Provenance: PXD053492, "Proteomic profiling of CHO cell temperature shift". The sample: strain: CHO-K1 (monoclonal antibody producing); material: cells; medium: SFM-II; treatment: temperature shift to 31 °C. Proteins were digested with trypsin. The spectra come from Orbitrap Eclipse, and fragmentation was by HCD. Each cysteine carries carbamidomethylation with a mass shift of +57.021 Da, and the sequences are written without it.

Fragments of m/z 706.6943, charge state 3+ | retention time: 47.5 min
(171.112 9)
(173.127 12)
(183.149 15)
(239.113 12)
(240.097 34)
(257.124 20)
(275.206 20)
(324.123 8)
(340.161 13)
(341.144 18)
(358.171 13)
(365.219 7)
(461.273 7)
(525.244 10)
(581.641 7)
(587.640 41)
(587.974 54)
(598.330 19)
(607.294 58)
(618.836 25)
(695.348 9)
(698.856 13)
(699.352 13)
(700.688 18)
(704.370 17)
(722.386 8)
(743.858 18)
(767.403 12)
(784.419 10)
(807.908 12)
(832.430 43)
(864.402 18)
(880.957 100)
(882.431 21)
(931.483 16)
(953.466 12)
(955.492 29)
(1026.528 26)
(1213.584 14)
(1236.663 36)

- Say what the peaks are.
  275.21,y2
461.27,y4
598.33,y5
784.42,y7
955.49,y9
1026.53,y10
1236.66,y12
618.84,y12(2+)
698.86,y13(2+)
832.43,y16(2+)
880.96,y17(2+)
587.64,y17(3+)
931.48,y18(2+)
257.12,b2
358.17,b3
722.39,b7
767.40,y7-NH3
239.11,b2-H2O
240.10,b2-NH3
340.16,b3-H2O
341.14,b3-NH3
704.37,b7-H2O
864.40,b8-H2O
700.69,prec-H2O(3+)
171.11,int(GL)
365.22,int(PPGL)
525.24,int(PPGLC)
587.97,y17(3+)+i
699.35,y13(2+)+i

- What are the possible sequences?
  QQTPPGLCPLAGNSVHADKK 0.99